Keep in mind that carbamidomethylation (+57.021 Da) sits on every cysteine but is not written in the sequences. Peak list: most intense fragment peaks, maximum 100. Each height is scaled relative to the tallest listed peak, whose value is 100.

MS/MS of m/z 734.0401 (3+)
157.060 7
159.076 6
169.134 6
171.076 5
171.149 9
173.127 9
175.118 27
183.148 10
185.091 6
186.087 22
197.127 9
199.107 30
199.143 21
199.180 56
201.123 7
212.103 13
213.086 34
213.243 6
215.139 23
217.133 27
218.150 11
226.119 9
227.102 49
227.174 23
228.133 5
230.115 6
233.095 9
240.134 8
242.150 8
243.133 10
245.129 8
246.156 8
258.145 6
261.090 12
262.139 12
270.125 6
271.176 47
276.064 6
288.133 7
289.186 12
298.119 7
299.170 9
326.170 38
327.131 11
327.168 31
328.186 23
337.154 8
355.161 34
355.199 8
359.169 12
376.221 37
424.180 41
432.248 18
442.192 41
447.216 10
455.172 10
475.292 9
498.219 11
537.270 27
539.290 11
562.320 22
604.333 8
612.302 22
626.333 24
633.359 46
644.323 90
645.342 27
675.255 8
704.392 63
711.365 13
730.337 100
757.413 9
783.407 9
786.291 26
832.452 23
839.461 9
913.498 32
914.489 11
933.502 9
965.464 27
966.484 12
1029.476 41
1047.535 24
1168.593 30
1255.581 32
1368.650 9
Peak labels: 218.150 [y2], 289.186 [y3], 376.221 [y4], 475.292 [y5], 562.320 [y6], 633.359 [y7], 704.392 [y8], 832.452 [y9], 227.174 [b2], 783.407 [b7], 1029.476 [b9], 1255.581 [b11], 1368.650 [b12], 201.123 [y2-NH3], 271.176 [y3-H2O], 199.180 [a2], 212.103 [internal-AAS-H2O], 230.115 [internal-AAS], 240.134 [internal-ASV-H2O], 258.145 [internal-ASV], 299.170 [internal-IQG], 455.172 [internal-HAMD]
First choice: LIQGYHAMDPELQAASVSAAK - 0.99
Formula: C96H154N26O31S | Monoisotopic mass: 2199.0994 Da | Explained intensity: 29% | Stretches of unproven order: Q3-A7, M8-D9, P10-E11, A20-K21

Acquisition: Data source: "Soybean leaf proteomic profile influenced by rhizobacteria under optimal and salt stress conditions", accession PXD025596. The origin of the sample is Glycine max. Conditions of this sample: material: leaf; setting: growth chamber, vermiculite; time: 28 days after planting. Protease: trypsin. The experiment used Q Exactive HF as its mass spectrometer.